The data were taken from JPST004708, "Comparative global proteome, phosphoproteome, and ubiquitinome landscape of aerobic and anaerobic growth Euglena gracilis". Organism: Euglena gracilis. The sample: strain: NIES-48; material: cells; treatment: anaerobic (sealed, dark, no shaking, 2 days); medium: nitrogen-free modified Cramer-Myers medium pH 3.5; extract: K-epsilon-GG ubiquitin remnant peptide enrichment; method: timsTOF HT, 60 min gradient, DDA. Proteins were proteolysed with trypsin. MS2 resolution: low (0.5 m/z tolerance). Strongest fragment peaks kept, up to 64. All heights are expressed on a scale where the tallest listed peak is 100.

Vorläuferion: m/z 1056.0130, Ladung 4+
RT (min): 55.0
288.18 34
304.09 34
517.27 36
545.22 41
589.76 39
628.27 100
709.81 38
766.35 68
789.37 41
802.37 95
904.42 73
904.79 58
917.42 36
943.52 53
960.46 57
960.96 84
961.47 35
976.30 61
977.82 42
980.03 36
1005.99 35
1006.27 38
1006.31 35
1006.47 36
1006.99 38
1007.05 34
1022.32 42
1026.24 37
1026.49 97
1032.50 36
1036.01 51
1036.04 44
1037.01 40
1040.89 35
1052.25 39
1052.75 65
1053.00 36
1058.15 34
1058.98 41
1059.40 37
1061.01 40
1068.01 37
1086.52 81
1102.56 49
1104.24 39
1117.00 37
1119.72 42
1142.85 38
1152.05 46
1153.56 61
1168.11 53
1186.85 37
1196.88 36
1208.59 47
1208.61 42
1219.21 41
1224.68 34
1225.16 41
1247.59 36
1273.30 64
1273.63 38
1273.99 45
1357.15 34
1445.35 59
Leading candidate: TTMAALYTHHQYIAGFIMTGAFAHGAIFFIRDFDEEK
Est. probability: 90%
Precursor mass error: -1.4 ppm
Backbone bonds with an ion: 7 of 36
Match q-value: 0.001
Observed mass: 4220.023 Da
Residues the ladder does not order: T1-H10, A14-F16, T19-K37
Peak assignments:
b11^2	628.27
b12^2	709.81
b13^2	766.35
b17^2	960.46
b18^2	1026.24
y27^3	1032.50
y19^2	1086.52
y20^2	1152.05
y21^2	1208.59